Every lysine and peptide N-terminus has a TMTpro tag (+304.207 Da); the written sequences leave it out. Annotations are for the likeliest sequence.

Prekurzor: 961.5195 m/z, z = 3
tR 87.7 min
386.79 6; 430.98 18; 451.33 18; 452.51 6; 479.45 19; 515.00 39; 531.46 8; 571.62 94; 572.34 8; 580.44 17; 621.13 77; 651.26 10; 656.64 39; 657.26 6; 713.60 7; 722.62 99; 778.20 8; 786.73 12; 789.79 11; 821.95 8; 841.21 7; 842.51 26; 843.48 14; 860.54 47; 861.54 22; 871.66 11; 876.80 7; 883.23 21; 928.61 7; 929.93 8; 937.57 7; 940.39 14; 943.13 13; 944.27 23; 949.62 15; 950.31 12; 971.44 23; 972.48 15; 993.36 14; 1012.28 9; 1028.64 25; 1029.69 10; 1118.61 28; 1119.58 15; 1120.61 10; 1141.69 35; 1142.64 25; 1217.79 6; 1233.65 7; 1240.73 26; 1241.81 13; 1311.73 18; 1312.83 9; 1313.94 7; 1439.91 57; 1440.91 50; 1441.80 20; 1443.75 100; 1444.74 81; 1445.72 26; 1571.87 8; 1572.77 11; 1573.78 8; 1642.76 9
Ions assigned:
| m/z | ion |
|---|---|
| 430.98 | b5++ |
| 451.33 | y1 |
| 452.51 | y1 13C |
| 479.45 | b6++ |
| 515.00 | b7++ |
| 531.46 | b2 |
| 571.62 | b8++ |
| 580.44 | y2 |
| 621.13 | b9++ |
| 656.64 | b10++ |
| 722.62 | y9++ |
| 786.73 | y10++ |
| 821.95 | y11++ |
| 842.51 | y4 |
| 843.48 | y4 13C |
| 860.54 | b5 |
| 861.54 | b5 13C |
| 871.66 | y12++ |
| 883.23 | b14++ |
| 971.44 | y5 |
| 972.48 | y5 13C |
| 1012.28 | y15++ or b16-H2O++ |
| 1028.64 | b7 |
| 1029.69 | b7 13C |
| 1118.61 | y6 |
| 1119.58 | y6 13C |
| 1141.69 | b8 |
| 1142.64 | b8 13C |
| 1217.79 | y7 |
| 1240.73 | b9 |
| 1241.81 | b9 13C |
| 1311.73 | b10 |
| 1312.83 | b10 13C |
| 1439.91 | b11 |
| 1440.91 | b11 13C |
| 1443.75 | y9 |
| 1444.74 | y9 13C |
| 1571.87 | y10 |
| 1642.76 | y11 |
Best candidate: IIEEAPAIVAQPEVFEDM(ox)EK (0.99)
Modified residues: oxidation on M18; Molecular formula: C117[13C]14H210N24[15N]4O41S; Matched intensity: 81%; Backbone bonds with an ion: 14 of 19; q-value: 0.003; Stretches of unproven order: I1-I2, E3-A5, P12-E13, D17-M18

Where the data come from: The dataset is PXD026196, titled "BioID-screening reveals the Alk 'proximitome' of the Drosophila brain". The sample derives from Drosophila melanogaster. Conditions of this sample: material: larval brain; extract: streptavidin pull-down of biotinylated proteins. Cleavage enzyme: trypsin. MS instrument: Orbitrap Fusion Lumos | fragmentation: CID. MS2 resolution: low (0.5 m/z tolerance).